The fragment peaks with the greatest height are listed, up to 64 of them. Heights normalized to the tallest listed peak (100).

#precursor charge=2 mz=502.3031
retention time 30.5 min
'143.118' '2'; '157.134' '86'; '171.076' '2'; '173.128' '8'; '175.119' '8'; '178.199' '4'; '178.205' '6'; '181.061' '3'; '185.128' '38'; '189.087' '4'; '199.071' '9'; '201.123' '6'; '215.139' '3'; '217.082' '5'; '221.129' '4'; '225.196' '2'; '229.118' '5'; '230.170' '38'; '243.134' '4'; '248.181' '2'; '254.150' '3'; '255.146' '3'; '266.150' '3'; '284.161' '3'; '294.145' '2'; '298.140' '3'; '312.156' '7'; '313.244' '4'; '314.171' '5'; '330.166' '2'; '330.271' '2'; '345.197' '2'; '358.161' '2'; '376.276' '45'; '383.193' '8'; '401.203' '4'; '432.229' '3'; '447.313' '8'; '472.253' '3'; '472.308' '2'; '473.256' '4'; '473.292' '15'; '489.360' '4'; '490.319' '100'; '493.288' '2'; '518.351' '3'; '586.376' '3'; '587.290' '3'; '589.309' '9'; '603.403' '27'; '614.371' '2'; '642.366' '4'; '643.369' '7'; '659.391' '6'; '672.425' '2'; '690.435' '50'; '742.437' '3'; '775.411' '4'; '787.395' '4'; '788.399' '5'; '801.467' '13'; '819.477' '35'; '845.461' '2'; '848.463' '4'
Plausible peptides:
  AIESINK(+229.16) (prob. 50%)
  ALESLNK(+229.16) (prob. 50%)
Precursor neutral mass: 1002.592 Da
Peak annotations (top candidate): 376.276 = y1, 490.319 = y2, 603.403 = y3, 690.435 = y4, 819.477 = y5, 185.128 = b2, 314.171 = b3, 401.203 = b4, 472.308 = y2-H2O, 473.292 = y2-NH3, 586.376 = y3-NH3, 672.425 = y4-H2O, 801.467 = y5-H2O, 383.193 = b4-H2O, 157.134 = a2, 173.128 = internal SI-CO, 189.087 = internal ES-CO, 199.071 = internal ES-H2O, 201.123 = internal SI, 215.139 = internal IE-CO, 217.082 = internal ES, 243.134 = internal IE, 312.156 = internal IES-H2O, 330.166 = internal IES, 230.170 = whole tag

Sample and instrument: In terms of species, the sample is from Mus musculus. Sample conditions: run type: fraction series; material: liver; genotype: Hlcs floxed; time: 24 h fasted; tmt mix: eGFP-injected control and iCre-injected Hlcs liver knockout; fraction: 21. Cleavage enzyme: trypsin. The instrument in this experiment was Orbitrap Fusion Lumos; ions were fragmented by HCD.